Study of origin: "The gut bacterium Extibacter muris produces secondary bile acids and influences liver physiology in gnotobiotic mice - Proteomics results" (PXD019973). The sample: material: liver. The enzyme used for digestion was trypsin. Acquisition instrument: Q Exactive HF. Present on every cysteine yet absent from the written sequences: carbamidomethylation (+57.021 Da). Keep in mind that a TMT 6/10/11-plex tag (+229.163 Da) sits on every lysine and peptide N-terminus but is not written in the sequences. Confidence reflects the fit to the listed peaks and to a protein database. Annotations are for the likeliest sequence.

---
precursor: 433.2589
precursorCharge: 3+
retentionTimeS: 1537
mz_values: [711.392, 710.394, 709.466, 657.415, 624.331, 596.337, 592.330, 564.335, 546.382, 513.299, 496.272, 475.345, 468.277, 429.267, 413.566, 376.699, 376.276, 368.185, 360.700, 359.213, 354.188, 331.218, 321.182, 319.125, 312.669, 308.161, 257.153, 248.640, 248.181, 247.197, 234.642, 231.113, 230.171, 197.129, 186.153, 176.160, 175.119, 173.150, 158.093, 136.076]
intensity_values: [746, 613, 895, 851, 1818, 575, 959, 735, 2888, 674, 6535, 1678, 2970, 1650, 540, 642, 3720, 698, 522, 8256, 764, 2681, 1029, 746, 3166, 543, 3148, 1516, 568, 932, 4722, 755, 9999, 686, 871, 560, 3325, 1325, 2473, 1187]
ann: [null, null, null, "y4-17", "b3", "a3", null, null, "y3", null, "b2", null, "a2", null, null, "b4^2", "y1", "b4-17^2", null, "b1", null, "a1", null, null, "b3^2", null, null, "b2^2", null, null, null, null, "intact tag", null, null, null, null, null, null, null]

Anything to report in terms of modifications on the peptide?
No reportable modification.

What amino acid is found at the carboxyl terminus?
Residue: lysine (K).

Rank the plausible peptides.
EHQQLGK (prob. 0.95)

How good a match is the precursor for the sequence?
Using the theoretical m/z of 433.2591, one obtains an error of -0.5 ppm.